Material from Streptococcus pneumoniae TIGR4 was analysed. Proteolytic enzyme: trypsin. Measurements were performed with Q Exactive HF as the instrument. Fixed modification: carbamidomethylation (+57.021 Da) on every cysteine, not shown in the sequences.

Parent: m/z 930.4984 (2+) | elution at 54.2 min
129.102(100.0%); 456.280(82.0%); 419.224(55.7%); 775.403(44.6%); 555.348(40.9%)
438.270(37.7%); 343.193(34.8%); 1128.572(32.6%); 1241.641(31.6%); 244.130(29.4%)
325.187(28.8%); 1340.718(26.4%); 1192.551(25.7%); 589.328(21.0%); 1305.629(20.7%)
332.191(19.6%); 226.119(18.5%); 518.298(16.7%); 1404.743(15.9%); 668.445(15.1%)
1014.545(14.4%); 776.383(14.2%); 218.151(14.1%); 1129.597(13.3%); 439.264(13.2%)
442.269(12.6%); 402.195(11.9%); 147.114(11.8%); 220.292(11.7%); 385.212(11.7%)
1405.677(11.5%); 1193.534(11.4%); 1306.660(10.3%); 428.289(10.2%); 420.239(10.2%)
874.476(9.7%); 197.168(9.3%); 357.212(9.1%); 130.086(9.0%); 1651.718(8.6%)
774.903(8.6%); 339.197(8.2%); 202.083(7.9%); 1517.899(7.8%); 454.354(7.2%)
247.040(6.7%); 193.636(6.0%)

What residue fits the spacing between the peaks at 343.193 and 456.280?
The distance between the peaks is 113.087, which fits the residue mass of leucine or isoleucine (L/I), 113.084.

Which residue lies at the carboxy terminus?
The residue is lysine (K).

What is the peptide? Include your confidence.
VDKIVLNM(+15.99)GVGEAVSNAK 99%

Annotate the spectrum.
- 129.102: y1-H2O
- 130.086: y1-NH3
- 147.114: y1
- 202.083: internal-SN
- 218.151: y2
- 244.130: internal-DK
- 325.187: b3-H2O
- 332.191: y3
- 343.193: b3
- 357.212: internal-DKI
- 402.195: y4-NH3
- 419.224: y4
- 428.289: a4
- 438.270: b4-H2O
- 456.280: b4
- 518.298: y5
- 555.348: b5
- 589.328: y6
- 668.445: b6
- 775.403: y8
- 874.476: y9
- 1192.551: y12
- 1241.641: y13-CH4SO
- 1305.629: y13
- 1340.718: y14-CH4SO
- 1404.743: y14

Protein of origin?
Large ribosomal subunit protein uL5 (rplE, Q97SV1), residues 32 to 49.